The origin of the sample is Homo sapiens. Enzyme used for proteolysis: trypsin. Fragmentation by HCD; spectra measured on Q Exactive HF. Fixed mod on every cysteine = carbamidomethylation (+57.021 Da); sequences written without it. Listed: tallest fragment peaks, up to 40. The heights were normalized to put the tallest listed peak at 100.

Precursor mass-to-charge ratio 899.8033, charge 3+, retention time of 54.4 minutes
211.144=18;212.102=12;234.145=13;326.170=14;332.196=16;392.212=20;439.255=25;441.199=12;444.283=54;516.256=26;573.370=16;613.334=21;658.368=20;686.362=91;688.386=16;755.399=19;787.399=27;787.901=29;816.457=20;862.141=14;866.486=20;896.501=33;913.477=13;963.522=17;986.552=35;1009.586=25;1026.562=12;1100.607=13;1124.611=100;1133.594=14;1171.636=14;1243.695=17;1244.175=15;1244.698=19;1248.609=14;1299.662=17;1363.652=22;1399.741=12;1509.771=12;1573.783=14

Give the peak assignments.
211.144 (int(IP)); 326.170 (int(LDP)); 392.212 (b7++); 439.255 (int(PLLD)); 441.199 (int(DPID)); 516.256 (b4); 573.370 (y5); 658.368 (a6); 686.362 (b6); 688.386 (y6); 755.399 (y14-CH4SO++); 787.399 (y14++); 787.901 (y14++ 13C); 816.457 (y7); 896.501 (b8); 986.552 (y9); 1009.586 (b9); 1124.611 (b10); 1133.594 (y10); 1248.609 (y11); 1363.652 (y12); 1573.783 (y14)

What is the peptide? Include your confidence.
{"RFPDGIPLLDPIDDM(ox)GIQDQGLKK": 0.99}

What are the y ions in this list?
y5, y6, y7, y9, y10, y11, y12 and y14.

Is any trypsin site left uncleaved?
Missed after R1 and K23; count 2.

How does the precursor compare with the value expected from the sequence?
The error is +1.4 ppm, given a calculated m/z of 899.8021.

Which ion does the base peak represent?
You are looking at b10 at m/z 1124.611, which corresponds to the first 10 residues (RFPDGIPLLD), charge 1+.